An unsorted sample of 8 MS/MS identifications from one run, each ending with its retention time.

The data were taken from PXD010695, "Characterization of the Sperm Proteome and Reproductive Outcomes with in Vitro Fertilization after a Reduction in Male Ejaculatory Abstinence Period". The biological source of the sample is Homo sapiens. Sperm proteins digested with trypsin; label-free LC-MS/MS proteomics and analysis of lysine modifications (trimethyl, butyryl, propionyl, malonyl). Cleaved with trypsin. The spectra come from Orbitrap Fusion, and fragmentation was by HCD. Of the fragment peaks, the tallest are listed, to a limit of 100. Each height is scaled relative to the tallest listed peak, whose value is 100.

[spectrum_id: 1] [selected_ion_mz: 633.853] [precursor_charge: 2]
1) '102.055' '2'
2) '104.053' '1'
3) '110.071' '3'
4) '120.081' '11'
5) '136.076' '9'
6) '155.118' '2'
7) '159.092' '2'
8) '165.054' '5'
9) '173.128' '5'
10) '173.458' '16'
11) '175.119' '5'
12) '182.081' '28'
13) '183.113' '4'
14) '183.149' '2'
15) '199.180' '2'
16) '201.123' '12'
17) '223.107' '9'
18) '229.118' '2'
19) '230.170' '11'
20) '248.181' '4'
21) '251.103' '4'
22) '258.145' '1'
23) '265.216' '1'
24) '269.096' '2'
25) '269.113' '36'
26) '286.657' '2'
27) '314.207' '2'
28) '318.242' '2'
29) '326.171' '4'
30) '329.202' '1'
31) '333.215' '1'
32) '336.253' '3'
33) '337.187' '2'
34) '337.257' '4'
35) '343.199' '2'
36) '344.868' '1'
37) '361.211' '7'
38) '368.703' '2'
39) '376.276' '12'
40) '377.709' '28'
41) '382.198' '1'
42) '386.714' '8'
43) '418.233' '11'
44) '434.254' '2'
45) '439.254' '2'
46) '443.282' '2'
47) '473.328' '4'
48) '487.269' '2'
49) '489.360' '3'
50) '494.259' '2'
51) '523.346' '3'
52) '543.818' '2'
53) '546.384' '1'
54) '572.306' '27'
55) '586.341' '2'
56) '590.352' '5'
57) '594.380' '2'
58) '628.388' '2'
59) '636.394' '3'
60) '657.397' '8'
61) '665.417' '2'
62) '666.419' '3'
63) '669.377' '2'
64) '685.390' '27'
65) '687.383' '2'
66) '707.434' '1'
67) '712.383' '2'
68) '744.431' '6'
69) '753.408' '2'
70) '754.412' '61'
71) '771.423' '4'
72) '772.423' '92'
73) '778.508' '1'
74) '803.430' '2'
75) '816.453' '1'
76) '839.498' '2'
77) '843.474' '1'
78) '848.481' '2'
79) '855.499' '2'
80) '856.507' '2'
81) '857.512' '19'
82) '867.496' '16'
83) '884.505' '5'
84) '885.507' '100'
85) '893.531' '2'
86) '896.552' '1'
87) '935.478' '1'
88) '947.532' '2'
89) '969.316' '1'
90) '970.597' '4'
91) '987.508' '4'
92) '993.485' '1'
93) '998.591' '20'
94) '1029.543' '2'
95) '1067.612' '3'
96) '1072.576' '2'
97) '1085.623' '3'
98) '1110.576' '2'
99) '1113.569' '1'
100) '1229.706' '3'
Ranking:
1) [+229.1629]-MGPGLSLISY, probability 99%
Marked peaks: 104.053 imm. M | 136.076 imm. Y | 173.128 int LS-CO | 182.081 y1 | 183.113 int LS-H2O | 201.123 int LS | 230.170 cleaved tag | 251.103 y2-H2O | 258.145 int GLS | 269.113 y2 | 314.207 int LSL | 333.215 a1 | 361.211 b1 | 382.198 y3 | 418.233 b2 | 572.306 b4 | 657.397 a5 | 685.390 b5 | 744.431 a6 | 754.412 b6-H2O | 772.423 b6 | 857.512 a7 | 867.496 b7-H2O | 885.507 b7 | 970.597 a8 | 998.591 b8 | 1067.612 b9-H2O | 1085.623 b9
Eluted at 34.4 min

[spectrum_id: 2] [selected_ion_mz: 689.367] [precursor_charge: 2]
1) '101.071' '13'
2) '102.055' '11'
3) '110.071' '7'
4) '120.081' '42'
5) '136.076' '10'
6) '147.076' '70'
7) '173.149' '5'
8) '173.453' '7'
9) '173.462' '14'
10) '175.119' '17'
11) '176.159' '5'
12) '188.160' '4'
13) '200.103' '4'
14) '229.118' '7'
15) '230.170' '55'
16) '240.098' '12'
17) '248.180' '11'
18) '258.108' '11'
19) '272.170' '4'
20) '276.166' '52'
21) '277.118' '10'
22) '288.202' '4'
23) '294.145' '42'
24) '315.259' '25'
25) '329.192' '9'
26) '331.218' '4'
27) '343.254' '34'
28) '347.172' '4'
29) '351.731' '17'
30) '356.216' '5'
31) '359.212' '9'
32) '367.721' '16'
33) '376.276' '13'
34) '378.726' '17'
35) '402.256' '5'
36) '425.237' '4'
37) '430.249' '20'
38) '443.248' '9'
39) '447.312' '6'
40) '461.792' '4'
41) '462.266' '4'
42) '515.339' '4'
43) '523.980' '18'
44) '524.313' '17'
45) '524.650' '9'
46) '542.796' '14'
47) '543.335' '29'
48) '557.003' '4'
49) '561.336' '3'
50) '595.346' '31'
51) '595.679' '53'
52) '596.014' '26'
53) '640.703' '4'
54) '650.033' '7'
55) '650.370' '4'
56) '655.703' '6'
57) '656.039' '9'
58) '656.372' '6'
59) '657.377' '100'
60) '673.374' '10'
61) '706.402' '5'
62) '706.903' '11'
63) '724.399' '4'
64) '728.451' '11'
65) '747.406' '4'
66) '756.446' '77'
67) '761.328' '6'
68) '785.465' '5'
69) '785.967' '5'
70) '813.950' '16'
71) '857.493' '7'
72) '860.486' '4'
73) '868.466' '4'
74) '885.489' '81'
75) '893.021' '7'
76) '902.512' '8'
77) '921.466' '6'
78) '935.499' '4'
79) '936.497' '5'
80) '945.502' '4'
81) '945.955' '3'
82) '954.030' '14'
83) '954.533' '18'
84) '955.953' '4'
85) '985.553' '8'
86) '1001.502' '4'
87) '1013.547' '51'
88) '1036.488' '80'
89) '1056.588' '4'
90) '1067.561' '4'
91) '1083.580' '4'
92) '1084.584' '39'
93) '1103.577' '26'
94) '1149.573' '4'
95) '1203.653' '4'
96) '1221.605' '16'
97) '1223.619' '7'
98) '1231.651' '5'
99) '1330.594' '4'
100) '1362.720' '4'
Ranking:
1) [+229.1629]-EAINVEQAFQ, probability 99%
Marked peaks: 101.071 imm. Q | 102.055 imm. E | 120.081 imm. F | 147.076 y1 | 230.170 cleaved tag | 277.118 y2-NH3 | 294.145 y2 | 331.218 a1 | 347.172 y3-H2O | 359.212 b1 | 402.256 a2 | 430.249 b2 | 515.339 a3 | 543.335 b3 | 657.377 b4 | 728.451 a5 | 756.446 b5 | 857.493 a6 | 868.466 b6-NH3 | 885.489 b6 | 985.553 a7 | 1001.502 y9-H2O | 1013.547 b7 | 1056.588 a8 | 1067.561 b8-NH3 | 1084.584 b8 | 1203.653 a9 | 1231.651 b9
Eluted at 28.4 min

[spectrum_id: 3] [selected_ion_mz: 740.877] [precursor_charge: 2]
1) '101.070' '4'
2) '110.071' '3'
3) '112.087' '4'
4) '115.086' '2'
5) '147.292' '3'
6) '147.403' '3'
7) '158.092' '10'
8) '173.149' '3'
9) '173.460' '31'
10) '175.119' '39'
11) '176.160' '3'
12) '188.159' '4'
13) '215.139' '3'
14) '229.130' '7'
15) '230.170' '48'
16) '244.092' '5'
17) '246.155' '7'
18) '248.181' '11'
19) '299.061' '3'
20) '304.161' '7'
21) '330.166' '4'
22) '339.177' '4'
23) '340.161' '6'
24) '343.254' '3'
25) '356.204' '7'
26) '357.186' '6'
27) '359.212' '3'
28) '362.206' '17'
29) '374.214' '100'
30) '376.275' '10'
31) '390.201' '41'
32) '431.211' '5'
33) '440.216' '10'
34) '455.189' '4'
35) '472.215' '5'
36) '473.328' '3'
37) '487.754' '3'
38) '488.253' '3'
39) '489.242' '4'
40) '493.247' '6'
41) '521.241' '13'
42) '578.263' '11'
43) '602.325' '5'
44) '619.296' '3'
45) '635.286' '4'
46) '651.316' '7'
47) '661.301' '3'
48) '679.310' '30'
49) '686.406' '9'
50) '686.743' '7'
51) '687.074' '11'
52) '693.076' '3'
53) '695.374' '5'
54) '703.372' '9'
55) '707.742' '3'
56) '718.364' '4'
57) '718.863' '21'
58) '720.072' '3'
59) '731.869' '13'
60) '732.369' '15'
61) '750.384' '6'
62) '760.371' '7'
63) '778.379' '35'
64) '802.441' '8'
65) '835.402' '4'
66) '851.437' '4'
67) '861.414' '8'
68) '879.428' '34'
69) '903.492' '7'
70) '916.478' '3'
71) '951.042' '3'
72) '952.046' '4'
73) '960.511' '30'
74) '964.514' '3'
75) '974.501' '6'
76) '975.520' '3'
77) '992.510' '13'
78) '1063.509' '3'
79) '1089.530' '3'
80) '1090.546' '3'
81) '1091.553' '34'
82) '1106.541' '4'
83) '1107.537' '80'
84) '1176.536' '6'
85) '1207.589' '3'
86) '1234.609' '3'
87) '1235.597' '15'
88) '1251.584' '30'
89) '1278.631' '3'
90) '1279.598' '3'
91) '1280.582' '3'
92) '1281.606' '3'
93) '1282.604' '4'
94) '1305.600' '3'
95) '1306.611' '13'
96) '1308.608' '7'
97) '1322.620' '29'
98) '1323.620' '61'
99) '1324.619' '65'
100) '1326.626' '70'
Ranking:
1) [+229.1629]-C[+57.0215]MGTVTLN[+0.9840]QAR, probability 99%
Marked peaks: 101.070 imm. Q | 112.087 imm. R-NH3 | 158.092 y1-NH3 | 175.119 y1 | 215.139 int TL | 229.130 y2-NH3 | 230.170 cleaved tag | 244.092 int N[+0.9840]Q | 246.155 y2 | 330.166 int TLN[+0.9840] | 356.204 y3-H2O | 357.186 y3-NH3 | 362.206 a1 | 374.214 y3 | 390.201 b1 | 472.215 y4-NH3 | 489.242 y4 | 493.247 a2 | 521.241 b2 | 578.263 b3 | 602.325 y5 | 651.316 a4 | 661.301 b4-H2O | 679.310 b4 | 703.372 y6 | 731.869 parent-H2O 2+ | 732.369 parent-NH3 2+ | 750.384 a5 | 760.371 b5-H2O | 778.379 b5 | 802.441 y7 | 851.437 a6 | 861.414 b6-H2O | 879.428 b6 | 903.492 y8 | 960.511 y9 | 964.514 a7 | 974.501 b7-H2O | 992.510 b7 | 1089.530 b8-H2O | 1091.553 y10 | 1107.537 b8 | 1235.597 b9
Eluted at 19.8 min

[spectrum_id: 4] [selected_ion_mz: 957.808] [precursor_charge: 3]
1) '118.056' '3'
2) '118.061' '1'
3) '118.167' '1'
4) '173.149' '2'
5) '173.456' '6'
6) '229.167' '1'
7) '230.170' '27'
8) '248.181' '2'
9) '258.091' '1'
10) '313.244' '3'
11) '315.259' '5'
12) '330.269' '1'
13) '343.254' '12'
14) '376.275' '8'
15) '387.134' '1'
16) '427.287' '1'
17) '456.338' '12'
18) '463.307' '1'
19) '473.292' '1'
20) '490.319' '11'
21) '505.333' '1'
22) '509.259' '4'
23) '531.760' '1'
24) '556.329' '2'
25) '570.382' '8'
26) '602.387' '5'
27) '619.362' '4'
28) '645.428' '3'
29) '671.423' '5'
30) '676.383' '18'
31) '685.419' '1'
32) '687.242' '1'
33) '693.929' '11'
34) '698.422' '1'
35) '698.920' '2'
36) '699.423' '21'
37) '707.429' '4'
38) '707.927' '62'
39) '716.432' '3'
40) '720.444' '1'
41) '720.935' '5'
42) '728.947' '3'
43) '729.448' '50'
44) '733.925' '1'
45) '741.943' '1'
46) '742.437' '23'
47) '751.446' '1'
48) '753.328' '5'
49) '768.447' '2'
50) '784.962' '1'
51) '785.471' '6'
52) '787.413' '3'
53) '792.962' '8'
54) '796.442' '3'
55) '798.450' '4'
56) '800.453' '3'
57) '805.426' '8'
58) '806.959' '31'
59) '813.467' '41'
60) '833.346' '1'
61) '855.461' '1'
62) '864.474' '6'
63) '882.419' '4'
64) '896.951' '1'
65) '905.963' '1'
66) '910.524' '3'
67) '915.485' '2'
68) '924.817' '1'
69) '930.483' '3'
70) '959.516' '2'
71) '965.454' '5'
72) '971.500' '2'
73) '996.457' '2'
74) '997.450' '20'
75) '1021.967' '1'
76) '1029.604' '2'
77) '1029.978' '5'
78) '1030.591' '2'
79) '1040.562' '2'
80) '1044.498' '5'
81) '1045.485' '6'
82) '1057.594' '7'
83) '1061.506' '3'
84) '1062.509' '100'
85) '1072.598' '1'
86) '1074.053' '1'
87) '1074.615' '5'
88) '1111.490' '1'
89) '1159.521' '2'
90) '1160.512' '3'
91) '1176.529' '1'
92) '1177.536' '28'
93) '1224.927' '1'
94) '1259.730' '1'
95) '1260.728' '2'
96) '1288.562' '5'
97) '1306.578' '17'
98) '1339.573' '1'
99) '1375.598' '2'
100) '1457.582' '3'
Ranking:
1) [+229.1629]-LLNENPFK[+229.1629]C[+47.9847]EDPC[+57.0215]EGENK[+229.1629], probability 90%
Marked peaks: 230.170 cleaved tag | 258.091 int PC[+57.0215] | 315.259 a1 | 343.254 b1 | 376.275 y1 | 387.134 int PC[+57.0215]E | 456.338 b2 | 473.292 y2-NH3 | 490.319 y2 | 505.333 int FK[+229.1629] | 509.259 int K[+229.1629]C[+47.9847] | 531.760 y7 2+ | 570.382 b3 | 602.387 int PFK[+229.1629] | 619.362 y3 | 676.383 y4 | 687.242 int PC[+57.0215]EGEN | 698.920 b8-H2O 2+ | 699.423 b4 | 707.927 b8 2+ | 716.432 int NPFK[+229.1629] | 753.328 int K[+229.1629]C[+47.9847]ED | 785.471 a5 | 787.413 y5-H2O | 796.442 b5-NH3 | 805.426 y5 | 813.467 b5 | 882.419 int PFK[+229.1629]C[+47.9847]E | 896.951 b11-NH3 2+ | 910.524 b6 | 965.454 y6 | 997.450 int PFK[+229.1629]C[+47.9847]ED | 1029.978 y13 2+ | 1040.562 b7-NH3 | 1044.498 y7-H2O | 1045.485 y7-NH3 | 1057.594 b7 | 1062.509 y7 | 1159.521 y8-H2O | 1160.512 y8-NH3 | 1177.536 y8 | 1288.562 y9-H2O | 1306.578 y9 | 1457.582 y10
Eluted at 28.6 min

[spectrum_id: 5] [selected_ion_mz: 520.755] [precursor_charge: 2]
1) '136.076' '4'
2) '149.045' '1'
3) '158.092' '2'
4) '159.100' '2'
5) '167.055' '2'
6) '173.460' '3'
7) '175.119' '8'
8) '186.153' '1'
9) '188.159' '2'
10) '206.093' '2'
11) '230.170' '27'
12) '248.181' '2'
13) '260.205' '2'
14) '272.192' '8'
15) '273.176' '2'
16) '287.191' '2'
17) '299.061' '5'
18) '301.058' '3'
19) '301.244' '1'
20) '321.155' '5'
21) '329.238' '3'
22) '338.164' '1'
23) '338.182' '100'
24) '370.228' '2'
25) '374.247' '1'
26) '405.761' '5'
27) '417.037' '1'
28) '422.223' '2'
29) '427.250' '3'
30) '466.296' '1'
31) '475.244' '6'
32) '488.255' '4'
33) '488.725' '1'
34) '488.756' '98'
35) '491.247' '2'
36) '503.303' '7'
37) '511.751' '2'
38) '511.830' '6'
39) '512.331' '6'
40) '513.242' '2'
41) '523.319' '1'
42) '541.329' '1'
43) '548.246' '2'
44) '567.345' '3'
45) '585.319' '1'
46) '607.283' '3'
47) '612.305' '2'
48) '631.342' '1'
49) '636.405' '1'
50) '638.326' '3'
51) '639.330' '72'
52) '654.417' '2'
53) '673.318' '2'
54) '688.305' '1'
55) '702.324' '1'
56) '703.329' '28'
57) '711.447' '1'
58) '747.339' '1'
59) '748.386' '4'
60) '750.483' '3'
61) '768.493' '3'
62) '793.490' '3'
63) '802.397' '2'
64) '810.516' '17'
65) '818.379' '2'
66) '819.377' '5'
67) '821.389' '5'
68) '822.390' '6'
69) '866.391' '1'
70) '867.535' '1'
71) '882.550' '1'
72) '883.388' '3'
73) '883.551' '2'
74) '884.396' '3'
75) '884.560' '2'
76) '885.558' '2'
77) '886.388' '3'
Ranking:
1) [+229.1629]-GM[+15.9949]GPDYR, probability 98%
Marked peaks: 136.076 imm. Y | 158.092 y1-NH3 | 175.119 y1 | 230.170 cleaved tag | 287.191 b1 | 321.155 y2-NH3 | 338.182 y2 | 370.228 b2-CH4SO | 427.250 b3-CH4SO | 488.756 parent-CH4SO 2+ | 491.247 b3 | 511.751 parent-H2O 2+ | 607.283 y5 | 639.330 b5-CH4SO | 703.329 b5 | 802.397 b6-CH4SO | 866.391 b6
Eluted at 10.6 min

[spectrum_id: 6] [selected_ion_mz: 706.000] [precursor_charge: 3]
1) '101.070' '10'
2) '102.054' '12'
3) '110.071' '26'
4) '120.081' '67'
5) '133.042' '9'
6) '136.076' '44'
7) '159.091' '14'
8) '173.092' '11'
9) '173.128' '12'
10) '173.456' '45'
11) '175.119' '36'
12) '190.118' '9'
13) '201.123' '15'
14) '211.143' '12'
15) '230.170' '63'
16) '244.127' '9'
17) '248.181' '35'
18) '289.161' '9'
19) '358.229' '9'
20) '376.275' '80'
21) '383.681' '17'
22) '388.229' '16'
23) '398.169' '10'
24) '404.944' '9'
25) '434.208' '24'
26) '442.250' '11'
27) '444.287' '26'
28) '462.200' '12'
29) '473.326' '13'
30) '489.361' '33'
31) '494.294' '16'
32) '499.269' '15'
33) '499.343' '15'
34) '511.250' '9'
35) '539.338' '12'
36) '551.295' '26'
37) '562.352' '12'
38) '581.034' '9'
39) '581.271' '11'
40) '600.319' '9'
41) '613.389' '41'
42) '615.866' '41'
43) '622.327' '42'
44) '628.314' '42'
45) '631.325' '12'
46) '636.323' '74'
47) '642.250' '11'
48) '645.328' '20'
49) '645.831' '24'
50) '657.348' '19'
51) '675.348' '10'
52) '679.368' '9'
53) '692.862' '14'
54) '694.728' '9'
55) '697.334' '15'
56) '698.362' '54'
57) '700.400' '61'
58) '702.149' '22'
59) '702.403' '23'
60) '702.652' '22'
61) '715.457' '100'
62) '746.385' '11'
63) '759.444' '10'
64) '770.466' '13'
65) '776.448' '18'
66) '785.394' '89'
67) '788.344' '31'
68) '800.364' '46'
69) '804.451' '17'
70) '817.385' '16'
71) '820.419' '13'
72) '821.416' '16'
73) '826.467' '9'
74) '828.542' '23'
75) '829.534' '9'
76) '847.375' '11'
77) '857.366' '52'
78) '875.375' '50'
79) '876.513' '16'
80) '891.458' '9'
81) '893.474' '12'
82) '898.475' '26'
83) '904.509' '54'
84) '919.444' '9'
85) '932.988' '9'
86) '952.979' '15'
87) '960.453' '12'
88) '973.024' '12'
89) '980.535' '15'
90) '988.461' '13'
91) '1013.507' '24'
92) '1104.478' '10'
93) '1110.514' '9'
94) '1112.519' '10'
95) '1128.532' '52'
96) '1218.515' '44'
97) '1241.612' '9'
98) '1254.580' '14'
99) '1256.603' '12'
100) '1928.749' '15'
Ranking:
1) [+229.1629]-PDGEC[+57.0215]SIDDLSFYVNR, probability 99%
Marked peaks: 102.054 imm. E | 120.081 imm. F | 133.042 imm. C(cam) | 136.076 imm. Y | 175.119 y1 | 230.170 cleaved tag | 289.161 y2 | 388.229 y3 | 398.169 int SFY | 442.250 b2 | 499.269 b3 | 551.295 y4 | 600.319 a4 | 628.314 b4 | 698.362 y5 | 785.394 y6 | 788.344 b5 | 800.364 y13-H2O 2+ | 857.366 b6-H2O | 875.375 b6 | 898.475 y7 | 988.461 b7 | 1013.507 y8 | 1110.514 y9-H2O | 1128.532 y9 | 1218.515 b9 | 1241.612 y10
Eluted at 30.1 min

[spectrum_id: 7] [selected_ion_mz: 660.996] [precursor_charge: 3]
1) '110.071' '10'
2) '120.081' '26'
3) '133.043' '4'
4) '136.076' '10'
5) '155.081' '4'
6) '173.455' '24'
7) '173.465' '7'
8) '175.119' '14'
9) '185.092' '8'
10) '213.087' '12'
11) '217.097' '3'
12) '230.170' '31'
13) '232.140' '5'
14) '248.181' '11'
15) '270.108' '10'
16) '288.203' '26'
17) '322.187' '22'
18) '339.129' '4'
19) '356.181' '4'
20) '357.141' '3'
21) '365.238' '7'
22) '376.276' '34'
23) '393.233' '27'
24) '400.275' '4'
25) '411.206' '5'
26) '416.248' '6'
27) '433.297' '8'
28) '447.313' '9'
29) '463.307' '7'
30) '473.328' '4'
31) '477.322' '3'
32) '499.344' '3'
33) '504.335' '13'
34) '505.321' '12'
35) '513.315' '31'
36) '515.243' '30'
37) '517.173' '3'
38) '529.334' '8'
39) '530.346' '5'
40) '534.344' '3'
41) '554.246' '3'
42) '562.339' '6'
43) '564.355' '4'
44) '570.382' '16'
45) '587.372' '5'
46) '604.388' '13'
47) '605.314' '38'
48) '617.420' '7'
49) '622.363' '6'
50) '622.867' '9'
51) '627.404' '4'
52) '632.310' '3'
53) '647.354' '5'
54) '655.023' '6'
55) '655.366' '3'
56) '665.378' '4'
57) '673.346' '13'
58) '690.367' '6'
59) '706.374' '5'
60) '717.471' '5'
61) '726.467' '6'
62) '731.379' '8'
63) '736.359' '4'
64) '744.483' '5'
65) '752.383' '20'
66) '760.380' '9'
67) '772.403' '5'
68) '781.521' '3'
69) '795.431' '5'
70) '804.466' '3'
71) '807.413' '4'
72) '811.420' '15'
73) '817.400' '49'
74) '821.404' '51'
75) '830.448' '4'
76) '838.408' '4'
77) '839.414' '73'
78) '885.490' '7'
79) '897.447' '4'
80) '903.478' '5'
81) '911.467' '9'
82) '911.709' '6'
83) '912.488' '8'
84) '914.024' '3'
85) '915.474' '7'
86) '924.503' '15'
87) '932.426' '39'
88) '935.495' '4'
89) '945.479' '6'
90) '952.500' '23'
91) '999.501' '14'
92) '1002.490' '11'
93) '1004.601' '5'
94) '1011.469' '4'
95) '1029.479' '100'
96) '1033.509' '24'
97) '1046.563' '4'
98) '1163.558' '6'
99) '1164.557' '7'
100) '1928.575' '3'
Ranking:
1) [+229.1629]-YPDFSIPDGSC[+57.0215]PALGR, probability 99%
Marked peaks: 120.081 imm. F | 133.043 imm. C(cam) | 136.076 imm. Y | 175.119 y1 | 185.092 int PD-CO | 213.087 int PD | 230.170 cleaved tag | 232.140 y2 | 270.108 int PDG | 357.141 int PDGS | 365.238 a1 | 393.233 b1 | 513.315 y5 | 515.243 y10 2+ | 517.173 int PDGSC[+57.0215] | 605.314 b3 | 673.346 y6 | 752.383 b4 | 760.380 y7 | 811.420 a5 | 817.400 y8 | 821.404 b5-H2O | 839.414 b5 | 924.503 a6 | 932.426 y9 | 952.500 b6 | 1011.469 y10-H2O | 1029.479 y10
Eluted at 29.0 min

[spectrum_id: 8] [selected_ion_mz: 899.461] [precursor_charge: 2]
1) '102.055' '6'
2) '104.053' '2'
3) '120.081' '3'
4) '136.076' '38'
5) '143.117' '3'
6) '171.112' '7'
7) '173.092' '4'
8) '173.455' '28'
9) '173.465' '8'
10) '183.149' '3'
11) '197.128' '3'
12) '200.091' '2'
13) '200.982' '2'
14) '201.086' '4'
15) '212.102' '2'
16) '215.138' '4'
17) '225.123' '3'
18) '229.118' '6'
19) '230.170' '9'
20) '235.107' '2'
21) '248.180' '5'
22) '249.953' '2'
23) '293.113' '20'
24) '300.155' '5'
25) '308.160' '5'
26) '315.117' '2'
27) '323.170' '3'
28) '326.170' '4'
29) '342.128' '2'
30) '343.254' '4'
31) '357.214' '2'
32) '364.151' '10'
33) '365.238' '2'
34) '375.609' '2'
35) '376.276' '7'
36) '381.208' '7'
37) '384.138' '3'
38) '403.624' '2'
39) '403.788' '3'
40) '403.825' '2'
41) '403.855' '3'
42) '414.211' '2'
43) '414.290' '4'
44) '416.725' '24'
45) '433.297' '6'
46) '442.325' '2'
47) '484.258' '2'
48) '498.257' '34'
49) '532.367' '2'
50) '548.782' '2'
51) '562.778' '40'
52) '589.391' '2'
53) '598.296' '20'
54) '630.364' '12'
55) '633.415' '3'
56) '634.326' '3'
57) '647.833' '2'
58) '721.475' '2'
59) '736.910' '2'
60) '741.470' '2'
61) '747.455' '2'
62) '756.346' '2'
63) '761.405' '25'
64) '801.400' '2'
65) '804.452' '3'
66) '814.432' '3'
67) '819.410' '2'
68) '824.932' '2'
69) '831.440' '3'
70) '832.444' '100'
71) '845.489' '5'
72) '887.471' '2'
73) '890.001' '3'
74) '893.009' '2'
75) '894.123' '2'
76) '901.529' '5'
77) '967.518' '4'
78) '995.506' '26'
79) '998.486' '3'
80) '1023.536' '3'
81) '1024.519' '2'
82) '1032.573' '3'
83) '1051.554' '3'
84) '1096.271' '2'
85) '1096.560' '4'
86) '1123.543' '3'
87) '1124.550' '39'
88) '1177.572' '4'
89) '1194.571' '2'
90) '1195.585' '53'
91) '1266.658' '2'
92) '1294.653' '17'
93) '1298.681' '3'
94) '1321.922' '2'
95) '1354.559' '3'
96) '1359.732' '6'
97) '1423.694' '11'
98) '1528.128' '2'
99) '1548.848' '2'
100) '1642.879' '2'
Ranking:
1) [+229.1629]-IASEMAYEAVELTAA, probability 99%
Marked peaks: 102.055 imm. E | 104.053 imm. M | 136.076 imm. Y | 143.117 int AV-CO | 171.112 int AV | 173.092 int TA | 197.128 int LT-H2O | 201.086 int EA | 215.138 int LT | 229.118 int VE | 230.170 cleaved tag | 235.107 int AY | 293.113 int YE | 300.155 int EAV | 343.254 b1 | 357.214 y4-H2O | 364.151 int AYE | 414.290 b2 | 630.364 b4 | 761.405 b5 | 804.452 a6 | 814.432 b6-H2O | 832.444 b6 | 995.506 b7 | 1096.560 a8 | 1124.550 b8 | 1177.572 b9-H2O | 1195.585 b9 | 1266.658 a10 | 1294.653 b10 | 1423.694 b11
Eluted at 36.5 min